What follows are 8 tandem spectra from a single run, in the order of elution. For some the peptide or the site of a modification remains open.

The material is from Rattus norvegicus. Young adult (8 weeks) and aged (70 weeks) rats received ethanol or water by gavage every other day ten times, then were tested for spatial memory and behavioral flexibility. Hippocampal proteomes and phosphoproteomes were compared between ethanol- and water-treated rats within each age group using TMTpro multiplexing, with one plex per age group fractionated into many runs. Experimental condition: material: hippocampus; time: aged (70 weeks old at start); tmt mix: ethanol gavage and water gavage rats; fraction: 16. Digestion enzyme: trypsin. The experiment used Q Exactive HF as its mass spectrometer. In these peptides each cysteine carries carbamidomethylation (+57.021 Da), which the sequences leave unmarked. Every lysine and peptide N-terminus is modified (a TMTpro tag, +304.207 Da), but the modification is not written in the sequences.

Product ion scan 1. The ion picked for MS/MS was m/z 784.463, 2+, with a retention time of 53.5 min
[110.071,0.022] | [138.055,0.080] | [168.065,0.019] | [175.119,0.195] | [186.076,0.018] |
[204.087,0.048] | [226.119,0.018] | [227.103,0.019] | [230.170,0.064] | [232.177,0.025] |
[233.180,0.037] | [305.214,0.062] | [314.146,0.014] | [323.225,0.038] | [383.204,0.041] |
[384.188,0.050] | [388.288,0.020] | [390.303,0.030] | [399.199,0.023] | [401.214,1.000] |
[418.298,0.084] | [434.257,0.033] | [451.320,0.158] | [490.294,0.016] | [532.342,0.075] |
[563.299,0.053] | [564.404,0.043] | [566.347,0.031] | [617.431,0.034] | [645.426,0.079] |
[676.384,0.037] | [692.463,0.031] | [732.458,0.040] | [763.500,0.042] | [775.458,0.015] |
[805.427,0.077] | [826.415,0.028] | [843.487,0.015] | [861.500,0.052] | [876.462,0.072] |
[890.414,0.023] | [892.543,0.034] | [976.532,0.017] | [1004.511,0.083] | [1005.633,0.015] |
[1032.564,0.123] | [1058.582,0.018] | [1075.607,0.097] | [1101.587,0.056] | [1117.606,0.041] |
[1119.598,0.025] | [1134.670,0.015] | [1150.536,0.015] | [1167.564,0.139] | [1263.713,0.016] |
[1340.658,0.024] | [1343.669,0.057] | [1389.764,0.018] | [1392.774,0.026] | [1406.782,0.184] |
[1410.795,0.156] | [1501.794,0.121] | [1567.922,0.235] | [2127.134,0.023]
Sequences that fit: {"EEIEAQIK": "low, 50%", "EELEAQLK": "low, 50%"}
I/L variants: identical fragment masses.
Fragment annotation for the first candidate:
- y1, 451.320
- y2, 564.404
- y3, 692.463
- y4, 763.500
- y5, 892.543
- y6, 1005.633
- y7, 1134.670
- b1, 434.257
- b2, 563.299
- b3, 676.384
- b4, 805.427
- b5, 876.462
- b7, 1117.606
- precursor-H2O++, 775.458
- precursor, 1567.922
- intact tag, 305.214

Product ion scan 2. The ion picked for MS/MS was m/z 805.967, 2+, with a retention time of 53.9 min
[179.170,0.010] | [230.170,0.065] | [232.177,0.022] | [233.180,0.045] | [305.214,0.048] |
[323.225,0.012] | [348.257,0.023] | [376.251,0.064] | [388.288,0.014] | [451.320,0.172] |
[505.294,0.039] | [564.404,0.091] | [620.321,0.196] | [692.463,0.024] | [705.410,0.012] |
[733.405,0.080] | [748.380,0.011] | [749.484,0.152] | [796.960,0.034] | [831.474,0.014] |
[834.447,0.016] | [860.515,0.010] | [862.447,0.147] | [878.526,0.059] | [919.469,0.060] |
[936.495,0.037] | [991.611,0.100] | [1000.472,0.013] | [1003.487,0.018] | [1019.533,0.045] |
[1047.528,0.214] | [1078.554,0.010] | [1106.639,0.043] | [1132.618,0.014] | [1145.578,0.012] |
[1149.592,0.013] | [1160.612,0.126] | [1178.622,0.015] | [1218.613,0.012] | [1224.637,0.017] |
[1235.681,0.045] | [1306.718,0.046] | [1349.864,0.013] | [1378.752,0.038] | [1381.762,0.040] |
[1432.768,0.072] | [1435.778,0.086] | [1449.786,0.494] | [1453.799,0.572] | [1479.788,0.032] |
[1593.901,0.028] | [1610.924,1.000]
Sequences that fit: {"AEDLEGQIK": "high, 99%"}
Chemical formula: C58[13C]14H121N13[15N]4O23
Share of listed intensity explained: 61%
Order not fixed by the main ion series: none
Fragment annotation:
- y1, 451.320
- y2, 564.404
- y3, 692.463
- y4, 749.484
- y5, 878.526
- y6, 991.611
- y7, 1106.639
- y8, 1235.681
- b1, 376.251
- b2, 505.294
- b3, 620.321
- b4, 733.405
- b5, 862.447
- b6, 919.469
- b7, 1047.528
- b8, 1160.612
- y5-H2O, 860.515
- a1, 348.257
- a4, 705.410
- a7, 1019.533
- a8, 1132.618
- precursor-H2O++, 796.960
- precursor, 1610.924
- intact tag, 305.214

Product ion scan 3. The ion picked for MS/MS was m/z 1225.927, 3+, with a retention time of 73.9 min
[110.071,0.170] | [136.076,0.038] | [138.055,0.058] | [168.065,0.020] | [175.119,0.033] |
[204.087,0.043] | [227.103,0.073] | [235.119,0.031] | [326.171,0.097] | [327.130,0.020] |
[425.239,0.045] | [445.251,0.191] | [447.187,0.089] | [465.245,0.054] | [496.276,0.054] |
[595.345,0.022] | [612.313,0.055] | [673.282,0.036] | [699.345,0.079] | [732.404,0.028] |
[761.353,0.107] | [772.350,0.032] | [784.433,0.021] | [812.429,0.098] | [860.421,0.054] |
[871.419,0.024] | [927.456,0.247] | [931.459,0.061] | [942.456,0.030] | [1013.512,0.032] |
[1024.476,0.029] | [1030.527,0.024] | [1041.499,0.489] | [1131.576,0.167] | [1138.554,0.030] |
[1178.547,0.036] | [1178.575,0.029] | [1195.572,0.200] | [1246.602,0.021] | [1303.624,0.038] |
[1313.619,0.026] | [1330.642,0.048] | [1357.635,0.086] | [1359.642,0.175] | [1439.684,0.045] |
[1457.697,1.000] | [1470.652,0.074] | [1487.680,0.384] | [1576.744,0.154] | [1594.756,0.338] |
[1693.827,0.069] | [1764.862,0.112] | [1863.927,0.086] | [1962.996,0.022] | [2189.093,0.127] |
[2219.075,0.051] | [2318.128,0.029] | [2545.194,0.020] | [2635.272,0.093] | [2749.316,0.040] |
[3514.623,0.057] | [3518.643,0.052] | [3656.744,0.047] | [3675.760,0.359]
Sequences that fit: {"CFSIDNPGYEPEVVAVHPGGDTVAVGGSDGNVR": "high, 99%"}
Chemical formula: C152[13C]7H244N42[15N]2O54S
Share of listed intensity explained: 88%
Order not fixed by the main ion series: P11-E12, P18-G19, G26-D29, G30-V32
Fragment annotation:
- y1, 175.119
- y4, 445.251
- y8, 761.353
- y9, 860.421
- y10, 931.459
- y11, 1030.527
- y12, 1131.576
- y13, 1246.602
- y14, 1303.624
- y16, 1457.697
- y17, 1594.756
- y18, 1693.827
- y19, 1764.862
- y20, 1863.927
- y21, 1962.996
- y23, 2189.093
- y24, 2318.128
- y27, 2635.272
- y28, 2749.316
- b1, 465.245
- b2, 612.313
- b3, 699.345
- b4, 812.429
- b5, 927.456
- b6, 1041.499
- b7, 1138.554
- b8, 1195.572
- b10, 1487.680
- b17, 2219.075
- b21, 2545.194
- y16-H2O, 1439.684
- y17-H2O, 1576.744
- b6-NH3, 1024.476
- b8-NH3, 1178.547
- b10-NH3, 1470.652
- b19-NH3++, 1178.575
- a4, 784.433
- precursor, 3675.760
- internal EP, 227.103
- internal HP, 235.119
- internal PEV, 326.171
- internal DNP, 327.130
- internal PEVV, 425.239
- internal PGYE, 447.187
- internal PEVVA, 496.276
- internal PEVVAV, 595.345
- internal PGYEPE, 673.282
- Imm-H, 110.071
- Imm-Y, 136.076

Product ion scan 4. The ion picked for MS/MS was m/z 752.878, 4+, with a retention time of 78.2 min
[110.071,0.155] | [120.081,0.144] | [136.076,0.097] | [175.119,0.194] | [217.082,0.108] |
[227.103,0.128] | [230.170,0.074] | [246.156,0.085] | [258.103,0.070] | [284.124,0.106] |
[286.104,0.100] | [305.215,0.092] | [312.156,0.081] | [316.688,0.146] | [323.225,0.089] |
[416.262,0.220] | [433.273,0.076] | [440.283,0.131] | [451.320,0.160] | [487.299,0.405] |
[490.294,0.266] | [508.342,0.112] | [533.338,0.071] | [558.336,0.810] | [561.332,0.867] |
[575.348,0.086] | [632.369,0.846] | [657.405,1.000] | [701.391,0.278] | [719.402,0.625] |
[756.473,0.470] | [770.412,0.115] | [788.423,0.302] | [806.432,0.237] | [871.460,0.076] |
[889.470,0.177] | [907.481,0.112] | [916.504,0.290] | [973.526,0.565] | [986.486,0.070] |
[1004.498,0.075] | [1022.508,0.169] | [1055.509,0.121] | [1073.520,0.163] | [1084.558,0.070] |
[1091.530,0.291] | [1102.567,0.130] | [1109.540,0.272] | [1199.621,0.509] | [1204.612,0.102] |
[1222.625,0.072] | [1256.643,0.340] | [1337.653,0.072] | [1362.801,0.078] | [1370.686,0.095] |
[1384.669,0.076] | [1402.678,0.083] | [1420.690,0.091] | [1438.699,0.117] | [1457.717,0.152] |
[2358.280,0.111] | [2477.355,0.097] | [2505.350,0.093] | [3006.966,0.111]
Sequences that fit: {"GAGAASSTDSLDTLSNGPEGCVVAAVAAR": "high, 99%"}
Chemical formula: C117[13C]7H207N35[15N]2O47S
Share of listed intensity explained: 80%
Order not fixed by the main ion series: G1-A2, V26-A27
Fragment annotation:
- y1, 175.119
- y2, 246.156
- y4, 416.262
- y5, 487.299
- y6, 558.336
- y7, 657.405
- y8, 756.473
- y9, 916.504
- y10, 973.526
- y11, 1102.567
- y12, 1199.621
- y13, 1256.643
- y14, 1370.686
- y15, 1457.717
- b2, 433.273
- b3, 490.294
- b4, 561.332
- b5, 632.369
- b6, 719.402
- b7, 806.432
- b8, 907.481
- b9, 1022.508
- b10, 1109.540
- b11, 1222.625
- b12, 1337.653
- b13, 1438.699
- y11-H2O, 1084.558
- b6-H2O, 701.391
- b7-H2O, 788.423
- b8-H2O, 889.470
- b9-H2O, 1004.498
- b10-H2O, 1091.530
- b11-H2O, 1204.612
- b13-H2O, 1420.690
- a4, 533.338
- internal TD, 217.082
- internal PE, 227.103
- internal GPE, 284.124
- intact tag, 305.215

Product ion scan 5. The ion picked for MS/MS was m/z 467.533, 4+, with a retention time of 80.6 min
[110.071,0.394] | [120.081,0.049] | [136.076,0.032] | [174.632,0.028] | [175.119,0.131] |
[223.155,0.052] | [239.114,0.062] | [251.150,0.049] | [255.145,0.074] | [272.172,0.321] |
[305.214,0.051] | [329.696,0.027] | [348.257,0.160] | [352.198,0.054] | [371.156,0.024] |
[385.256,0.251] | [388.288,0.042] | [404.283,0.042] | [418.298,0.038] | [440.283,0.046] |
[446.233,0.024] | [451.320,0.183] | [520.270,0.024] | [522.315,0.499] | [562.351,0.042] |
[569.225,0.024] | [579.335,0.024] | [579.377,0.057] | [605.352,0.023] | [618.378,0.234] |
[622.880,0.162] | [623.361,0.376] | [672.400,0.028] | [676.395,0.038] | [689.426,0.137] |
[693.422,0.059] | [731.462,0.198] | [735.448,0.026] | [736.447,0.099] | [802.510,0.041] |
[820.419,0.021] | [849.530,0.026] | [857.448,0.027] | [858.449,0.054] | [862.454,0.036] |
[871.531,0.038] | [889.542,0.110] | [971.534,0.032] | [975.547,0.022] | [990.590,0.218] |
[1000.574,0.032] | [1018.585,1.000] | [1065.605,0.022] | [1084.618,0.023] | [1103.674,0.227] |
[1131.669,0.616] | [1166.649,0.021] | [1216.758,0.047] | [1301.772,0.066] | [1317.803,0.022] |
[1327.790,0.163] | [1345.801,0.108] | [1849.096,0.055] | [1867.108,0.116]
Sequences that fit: {"RLDLSELLTHIPR": "high, 99%"}
Chemical formula: C77[13C]7H144N22[15N]2O23
Share of listed intensity explained: 75%
Order not fixed by the main ion series: R1-D3
Fragment annotation:
- y1, 175.119
- y2, 272.172
- y3, 385.256
- y4, 522.315
- y5, 623.361
- y6, 736.447
- y7, 849.530
- y9, 1065.605
- b3, 689.426
- b4, 802.510
- b5, 889.542
- b6, 1018.585
- b7, 1131.669
- b8++, 622.880
- b9, 1345.801
- y2-NH3, 255.145
- y5-H2O, 605.352
- b3-NH3, 672.400
- b5-H2O, 871.531
- b6-H2O, 1000.574
- b9-H2O, 1327.790
- a6, 990.590
- a7, 1103.674
- a9, 1317.803
- precursor, 1867.108
- internal HI-CO, 223.155
- internal TH, 239.114
- internal HI, 251.150
- internal LTH, 352.198
- Imm-H, 110.071
- intact tag, 305.214

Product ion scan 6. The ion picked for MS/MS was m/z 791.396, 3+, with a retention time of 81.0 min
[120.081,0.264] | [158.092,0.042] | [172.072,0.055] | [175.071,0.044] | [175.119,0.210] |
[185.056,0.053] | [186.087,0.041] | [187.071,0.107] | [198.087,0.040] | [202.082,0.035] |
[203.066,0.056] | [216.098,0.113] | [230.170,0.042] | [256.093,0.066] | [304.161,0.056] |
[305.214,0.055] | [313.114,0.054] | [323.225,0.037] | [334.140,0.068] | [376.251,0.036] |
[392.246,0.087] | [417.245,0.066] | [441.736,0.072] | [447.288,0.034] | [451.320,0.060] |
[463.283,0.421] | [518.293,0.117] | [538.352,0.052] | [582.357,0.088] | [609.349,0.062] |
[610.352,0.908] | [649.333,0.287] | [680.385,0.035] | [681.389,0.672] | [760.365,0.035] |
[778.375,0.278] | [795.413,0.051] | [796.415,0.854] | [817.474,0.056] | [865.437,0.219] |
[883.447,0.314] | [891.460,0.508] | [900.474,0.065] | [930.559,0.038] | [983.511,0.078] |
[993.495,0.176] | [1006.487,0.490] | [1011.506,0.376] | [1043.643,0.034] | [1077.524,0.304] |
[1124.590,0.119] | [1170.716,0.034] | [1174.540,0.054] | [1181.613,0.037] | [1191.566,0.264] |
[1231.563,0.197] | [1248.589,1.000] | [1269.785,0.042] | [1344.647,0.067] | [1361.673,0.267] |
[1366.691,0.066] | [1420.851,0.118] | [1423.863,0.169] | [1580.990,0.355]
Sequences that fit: {"SAFADSQLGNADLEMTLER": "high, 99%"}
Chemical formula: C94[13C]7H163N25[15N]2O36S
Share of listed intensity explained: 86%
Order not fixed by the main ion series: none
Fragment annotation:
- y1, 175.119
- y2, 304.161
- y3, 417.245
- y4, 518.293
- y5, 649.333
- y6, 778.375
- y7, 891.460
- y8, 1006.487
- y9, 1077.524
- y10, 1191.566
- y11, 1248.589
- y12, 1361.673
- b1, 392.246
- b2, 463.283
- b3, 610.352
- b4, 681.389
- b5, 796.415
- b6, 883.447
- b7, 1011.506
- b8, 1124.590
- b9, 1181.613
- b11, 1366.691
- y1-NH3, 158.092
- y6-H2O, 760.365
- y10-NH3, 1174.540
- y11-NH3, 1231.563
- y12-NH3, 1344.647
- b6-H2O, 865.437
- b7-H2O, 993.495
- a3, 582.357
- a7, 983.511
- internal GN, 172.072
- internal DS-CO, 175.071
- internal DS-H2O, 185.056
- internal NA, 186.087
- internal AD, 187.071
- internal SQ-H2O, 198.087
- internal DS, 203.066
- internal SQ, 216.098
- internal FAD, 334.140
- Imm-F, 120.081
- intact tag, 305.214

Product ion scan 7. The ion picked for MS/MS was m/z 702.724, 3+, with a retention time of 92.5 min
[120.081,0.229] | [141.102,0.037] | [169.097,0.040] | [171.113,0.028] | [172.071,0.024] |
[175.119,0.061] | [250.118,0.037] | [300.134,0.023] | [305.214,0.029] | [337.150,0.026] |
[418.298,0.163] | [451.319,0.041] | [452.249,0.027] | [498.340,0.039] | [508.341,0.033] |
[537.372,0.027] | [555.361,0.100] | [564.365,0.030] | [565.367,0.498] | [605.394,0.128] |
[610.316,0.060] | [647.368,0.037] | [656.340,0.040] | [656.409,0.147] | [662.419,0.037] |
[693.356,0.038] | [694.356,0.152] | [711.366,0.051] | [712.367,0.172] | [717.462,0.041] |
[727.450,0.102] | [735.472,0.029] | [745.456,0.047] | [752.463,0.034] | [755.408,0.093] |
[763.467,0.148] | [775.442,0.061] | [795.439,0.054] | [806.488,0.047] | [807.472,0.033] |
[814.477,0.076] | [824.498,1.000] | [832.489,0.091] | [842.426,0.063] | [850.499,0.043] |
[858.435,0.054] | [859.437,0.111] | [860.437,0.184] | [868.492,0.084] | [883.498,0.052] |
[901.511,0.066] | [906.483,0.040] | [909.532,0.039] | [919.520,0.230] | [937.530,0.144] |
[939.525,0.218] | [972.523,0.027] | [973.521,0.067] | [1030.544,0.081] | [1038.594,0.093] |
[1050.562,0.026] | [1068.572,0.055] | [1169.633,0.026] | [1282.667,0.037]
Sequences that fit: {"LFPTSSMVDPATGPLLR": "high, 99%"}
Chemical formula: C89[13C]7H157N21[15N]2O27S
Share of listed intensity explained: 64%
Order not fixed by the main ion series: P14-L16
Fragment annotation:
- y1, 175.119
- y4, 498.340
- y5, 555.361
- y6, 656.409
- y7, 727.450
- y8, 824.498
- y9, 939.525
- y10, 1038.594
- y11, 1169.633
- b1, 418.298
- b2, 565.367
- b3, 662.419
- b4, 763.467
- b5, 850.499
- b6, 937.530
- b7, 1068.572
- b9, 1282.667
- y8-H2O, 806.488
- y8-NH3, 807.472
- b4-H2O, 745.456
- b5-H2O, 832.489
- b6-H2O, 919.520
- b7-H2O, 1050.562
- a2, 537.372
- a4, 735.472
- a6, 909.532
- internal PA-CO, 141.102
- internal PA, 169.097
- Imm-F, 120.081
- intact tag, 305.214

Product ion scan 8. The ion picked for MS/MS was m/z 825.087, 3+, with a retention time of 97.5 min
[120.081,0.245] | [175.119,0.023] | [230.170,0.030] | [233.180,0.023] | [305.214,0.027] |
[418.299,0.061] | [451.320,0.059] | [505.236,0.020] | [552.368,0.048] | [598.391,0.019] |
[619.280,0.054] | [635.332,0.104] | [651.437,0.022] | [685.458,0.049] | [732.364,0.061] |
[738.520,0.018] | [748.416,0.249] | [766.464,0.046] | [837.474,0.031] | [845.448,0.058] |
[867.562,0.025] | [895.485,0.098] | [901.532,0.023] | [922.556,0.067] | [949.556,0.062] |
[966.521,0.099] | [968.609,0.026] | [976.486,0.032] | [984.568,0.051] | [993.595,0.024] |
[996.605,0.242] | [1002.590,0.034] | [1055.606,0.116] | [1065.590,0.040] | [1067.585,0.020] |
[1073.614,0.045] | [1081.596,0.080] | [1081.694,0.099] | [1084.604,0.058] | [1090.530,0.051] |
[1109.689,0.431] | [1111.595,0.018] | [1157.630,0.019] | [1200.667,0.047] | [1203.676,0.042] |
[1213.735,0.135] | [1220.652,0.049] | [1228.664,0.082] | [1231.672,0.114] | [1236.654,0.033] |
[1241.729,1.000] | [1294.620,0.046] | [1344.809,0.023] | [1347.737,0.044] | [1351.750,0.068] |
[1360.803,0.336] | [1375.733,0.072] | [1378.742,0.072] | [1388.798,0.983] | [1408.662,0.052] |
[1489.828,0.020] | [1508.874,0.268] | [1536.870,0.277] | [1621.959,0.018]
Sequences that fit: {"GDSALFAVNGFNMLINGGSER": "high, 99%"}
Chemical formula: C101[13C]7H170N28[15N]2O34S
Share of listed intensity explained: 19%
Order not fixed by the main ion series: G1-A4, G17-E20
Fragment annotation:
- y1, 175.119
- y5, 505.236
- y6, 619.280
- y7, 732.364
- y8, 845.448
- y9, 976.486
- y10, 1090.530
- y12, 1294.620
- y13, 1408.662
- b4, 635.332
- b5, 748.416
- b6, 895.485
- b7, 966.521
- b8, 1065.590
- b10, 1236.654
- Imm-F, 120.081
- intact tag, 305.214